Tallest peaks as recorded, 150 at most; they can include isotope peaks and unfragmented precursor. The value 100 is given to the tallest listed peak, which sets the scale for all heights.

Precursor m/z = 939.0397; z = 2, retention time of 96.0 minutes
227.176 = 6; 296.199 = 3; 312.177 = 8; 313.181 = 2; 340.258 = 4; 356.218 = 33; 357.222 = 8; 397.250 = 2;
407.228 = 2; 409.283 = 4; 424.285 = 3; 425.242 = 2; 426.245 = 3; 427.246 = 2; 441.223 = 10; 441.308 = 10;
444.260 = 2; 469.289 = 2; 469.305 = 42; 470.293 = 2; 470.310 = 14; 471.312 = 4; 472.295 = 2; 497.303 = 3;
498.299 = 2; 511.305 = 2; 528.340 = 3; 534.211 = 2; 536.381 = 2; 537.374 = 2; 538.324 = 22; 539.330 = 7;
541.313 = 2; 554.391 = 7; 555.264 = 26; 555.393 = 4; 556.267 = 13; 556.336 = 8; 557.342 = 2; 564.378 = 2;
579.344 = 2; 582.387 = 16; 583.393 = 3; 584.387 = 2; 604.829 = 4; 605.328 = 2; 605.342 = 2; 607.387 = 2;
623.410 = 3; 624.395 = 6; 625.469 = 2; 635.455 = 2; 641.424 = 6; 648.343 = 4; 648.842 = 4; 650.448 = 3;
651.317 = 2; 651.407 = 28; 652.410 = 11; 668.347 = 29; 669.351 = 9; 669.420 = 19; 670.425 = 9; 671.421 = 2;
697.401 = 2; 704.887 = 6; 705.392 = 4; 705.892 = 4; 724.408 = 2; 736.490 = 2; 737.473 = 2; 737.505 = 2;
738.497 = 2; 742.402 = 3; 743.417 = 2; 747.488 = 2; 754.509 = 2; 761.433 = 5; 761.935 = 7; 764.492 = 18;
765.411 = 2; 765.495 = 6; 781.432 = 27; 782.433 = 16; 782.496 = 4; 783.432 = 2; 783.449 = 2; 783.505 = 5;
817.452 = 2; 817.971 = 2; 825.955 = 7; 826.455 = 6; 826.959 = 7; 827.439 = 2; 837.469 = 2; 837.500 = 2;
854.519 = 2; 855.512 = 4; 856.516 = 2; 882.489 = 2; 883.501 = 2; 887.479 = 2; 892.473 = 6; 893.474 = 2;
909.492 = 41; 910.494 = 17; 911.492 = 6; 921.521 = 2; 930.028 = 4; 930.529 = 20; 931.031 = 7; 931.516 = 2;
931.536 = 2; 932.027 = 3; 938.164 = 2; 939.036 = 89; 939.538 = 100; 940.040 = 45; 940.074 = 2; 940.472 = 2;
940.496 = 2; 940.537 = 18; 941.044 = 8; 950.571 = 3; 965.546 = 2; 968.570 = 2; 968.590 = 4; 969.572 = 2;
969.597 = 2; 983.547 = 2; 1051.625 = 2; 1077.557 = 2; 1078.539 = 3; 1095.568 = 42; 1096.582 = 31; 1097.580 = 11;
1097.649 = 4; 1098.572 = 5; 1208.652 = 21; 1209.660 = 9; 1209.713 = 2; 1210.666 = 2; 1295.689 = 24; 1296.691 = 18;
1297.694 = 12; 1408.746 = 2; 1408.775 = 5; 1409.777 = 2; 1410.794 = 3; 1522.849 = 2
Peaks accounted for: y2 312.177 | y3 441.223 | y4 555.264 | y5 668.347 | y6 781.432 | y7 909.492 | y8 1095.568 | y9 1208.652 | y9++ 604.829 | y10 1295.689 | y10++ 648.343 | y11 1408.775 | y11++ 704.887 | y12++ 761.433 | y13++ 825.955 | y14++ 882.489 | b2 227.176 | b3 356.218 | b4 469.305 | b5 582.387 | b6 669.420 | b7 782.496 | b8 968.590 | b10 1209.713 | y5-NH3 651.317 | y7-NH3 892.473 | y8-H2O 1077.557 | y8-NH3 1078.539 | y13-NH3++ 817.452 | b5-H2O 564.378 | b6-H2O 651.407 | b7-H2O 764.492 | b8-H2O 950.571 | a4 441.308 | a5 554.391 | a6 641.424 | a7 754.509 | parent-H2O++ 930.028 | parent-NH3++ 930.529 | parent++ 939.036 | int(LWQI) 541.313 | y2 iso1 313.181 | b3 iso1 357.222 | b4 iso1 470.310 | b4 iso2 471.312 | a5 iso1 555.393 | y4 iso1 556.267 | b5 iso1 583.393 | y9++ iso1 605.328 | y10++ iso1 648.842 | b6-H2O iso1 652.410 | y5 iso1 669.351 | b6 iso1 670.425 | y11++ iso1 705.392 | y11++ iso2 705.892 | y12++ iso1 761.935 | b7-H2O iso1 765.495 | y6 iso1 782.433 | y6 iso2 783.432 | y13++ iso1 826.455 | y13++ iso2 826.959 | y7-NH3 iso1 893.474 | y7 iso1 910.494 | y7 iso2 911.492 | parent-NH3++ iso1 931.031 | parent-NH3++ iso2 931.536 | parent++ iso1 939.538 | parent++ iso2 940.040 | b8 iso1 969.597 | y9 iso1 1209.660 | y9 iso2 1210.666 | y10 iso1 1296.691 | y10 iso2 1297.694 | y11 iso1 1409.777
Likeliest peptide: LIELLSLWQIINEHR (confidence 99%)
Modified residues: none
Calculated mass: 1876.0571 Da
Precursor mass error: +4.1 ppm
Explained intensity: 79%
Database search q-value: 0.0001

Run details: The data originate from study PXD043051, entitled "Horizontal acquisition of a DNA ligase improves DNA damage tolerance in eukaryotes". Sample species: Adineta vaga. Protein cleavage by trypsin. MS instrument: timsTOF Pro.